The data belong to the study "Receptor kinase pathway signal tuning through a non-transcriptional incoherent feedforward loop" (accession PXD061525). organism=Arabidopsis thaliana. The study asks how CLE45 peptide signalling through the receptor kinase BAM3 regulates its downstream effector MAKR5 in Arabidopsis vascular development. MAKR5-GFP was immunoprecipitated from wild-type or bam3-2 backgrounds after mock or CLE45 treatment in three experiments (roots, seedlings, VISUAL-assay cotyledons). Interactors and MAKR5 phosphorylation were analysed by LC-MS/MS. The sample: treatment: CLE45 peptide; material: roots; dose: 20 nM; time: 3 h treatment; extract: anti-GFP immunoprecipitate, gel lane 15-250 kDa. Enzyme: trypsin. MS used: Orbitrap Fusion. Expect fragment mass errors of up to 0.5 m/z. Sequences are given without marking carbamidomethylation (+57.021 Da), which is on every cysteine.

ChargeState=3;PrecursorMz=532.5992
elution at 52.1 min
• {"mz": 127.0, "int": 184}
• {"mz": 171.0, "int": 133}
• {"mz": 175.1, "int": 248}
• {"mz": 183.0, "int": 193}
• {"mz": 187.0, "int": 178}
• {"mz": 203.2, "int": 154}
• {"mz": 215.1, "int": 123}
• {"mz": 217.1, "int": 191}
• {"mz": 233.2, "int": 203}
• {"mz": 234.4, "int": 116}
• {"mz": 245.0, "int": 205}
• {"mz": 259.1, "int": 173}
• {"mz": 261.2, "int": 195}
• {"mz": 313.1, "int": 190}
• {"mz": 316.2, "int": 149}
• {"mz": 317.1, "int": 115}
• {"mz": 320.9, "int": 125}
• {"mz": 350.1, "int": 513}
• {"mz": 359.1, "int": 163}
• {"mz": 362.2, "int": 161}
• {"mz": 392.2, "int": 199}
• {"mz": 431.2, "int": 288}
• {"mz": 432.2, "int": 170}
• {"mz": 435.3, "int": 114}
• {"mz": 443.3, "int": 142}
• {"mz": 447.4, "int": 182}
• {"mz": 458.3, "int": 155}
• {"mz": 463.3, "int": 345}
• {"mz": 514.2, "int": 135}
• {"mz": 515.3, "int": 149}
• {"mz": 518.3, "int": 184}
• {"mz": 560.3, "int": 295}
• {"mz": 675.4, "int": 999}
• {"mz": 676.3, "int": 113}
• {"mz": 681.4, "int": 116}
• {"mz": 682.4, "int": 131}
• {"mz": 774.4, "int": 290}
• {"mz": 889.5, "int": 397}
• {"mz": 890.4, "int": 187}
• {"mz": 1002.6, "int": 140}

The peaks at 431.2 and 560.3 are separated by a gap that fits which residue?
Observed 129.1, residue mass 129.0, matched to glutamate (E).

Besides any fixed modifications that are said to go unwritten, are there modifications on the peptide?
No, none to report.

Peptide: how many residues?
The peptide has 14 residues.

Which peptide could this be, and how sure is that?
#1 AMFLMIDVDENVAK (secure, 99%)

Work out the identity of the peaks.
m/z 175.1: a2
m/z 203.2: b2
m/z 350.1: b3
m/z 431.2: y4
m/z 463.3: b4
m/z 560.3: y5
m/z 675.4: y6
m/z 676.3: y6 iso1
m/z 774.4: y7
m/z 889.5: y8
m/z 890.4: y8 iso1
m/z 1002.6: y9

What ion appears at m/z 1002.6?
The signal at m/z 1002.6 is annotated y9: the last 9 residues (IDVDENVAK), charge 1+.

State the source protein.
Large ribosomal subunit protein uL4c (RPL4, O50061), residues 207 to 220 (not unique: other genes encoding it, 2).